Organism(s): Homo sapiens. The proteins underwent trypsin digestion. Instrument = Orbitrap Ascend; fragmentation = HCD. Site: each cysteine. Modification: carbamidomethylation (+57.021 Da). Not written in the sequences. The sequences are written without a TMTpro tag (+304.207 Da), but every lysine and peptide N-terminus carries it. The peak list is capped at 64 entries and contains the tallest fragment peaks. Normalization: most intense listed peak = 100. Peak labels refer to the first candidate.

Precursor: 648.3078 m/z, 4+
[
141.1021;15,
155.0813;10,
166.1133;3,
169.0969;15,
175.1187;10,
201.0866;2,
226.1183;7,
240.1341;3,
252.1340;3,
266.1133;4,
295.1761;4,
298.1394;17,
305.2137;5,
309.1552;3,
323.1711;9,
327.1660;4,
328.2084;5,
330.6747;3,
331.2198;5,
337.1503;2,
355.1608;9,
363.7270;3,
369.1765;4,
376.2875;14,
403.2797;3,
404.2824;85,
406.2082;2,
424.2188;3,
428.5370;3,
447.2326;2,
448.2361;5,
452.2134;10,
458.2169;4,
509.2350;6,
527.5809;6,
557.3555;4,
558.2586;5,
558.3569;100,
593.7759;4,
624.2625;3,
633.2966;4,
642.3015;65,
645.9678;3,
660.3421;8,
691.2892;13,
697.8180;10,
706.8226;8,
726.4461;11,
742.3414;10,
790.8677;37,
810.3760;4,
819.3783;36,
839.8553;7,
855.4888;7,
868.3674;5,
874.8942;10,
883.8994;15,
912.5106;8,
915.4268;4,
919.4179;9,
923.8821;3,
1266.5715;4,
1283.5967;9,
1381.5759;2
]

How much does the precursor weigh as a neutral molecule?
2589.202 Da, i.e. (m/z − 1.00728) × 4.

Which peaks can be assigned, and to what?
mz,ion
141.1021,internal PA-CO
155.0813,internal PG
166.1133,y2++
169.0969,internal PA
175.1187,y1
201.0866,internal AE
226.1183,internal GPA
240.1341,internal PAA
252.1340,internal PGP
298.1394,internal PAE
305.2137,whole tag
323.1711,internal PGPA
330.6747,y5++
331.2198,y2
355.1608,internal GPAE
369.1765,internal AEPA
376.2875,a1
404.2824,b1
452.2134,internal PGPAE
458.2169,y8-H3PO4++
509.2350,internal PGPAEG
558.2586,y10-H3PO4++
558.3569,b3
593.7759,y11-H3PO4++
642.3015,y12-H3PO4++
660.3421,y5
691.2892,y12++
706.8226,y13-H3PO4++
726.4461,b5
742.3414,y14-H3PO4++
790.8677,y15-H3PO4++
819.3783,y16-H3PO4++
839.8553,y15++
855.4888,b6
868.3674,y16++
883.8994,y17-H3PO4++
912.5106,b7
915.4268,y8-H3PO4
919.4179,y18-H3PO4++
923.8821,y17-H2O++
1283.5967,y12-H3PO4
1381.5759,y12

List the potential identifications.
VPGPAEGPAEPAAEAS[Phospho]DEAERR
Assignment confidence: 99%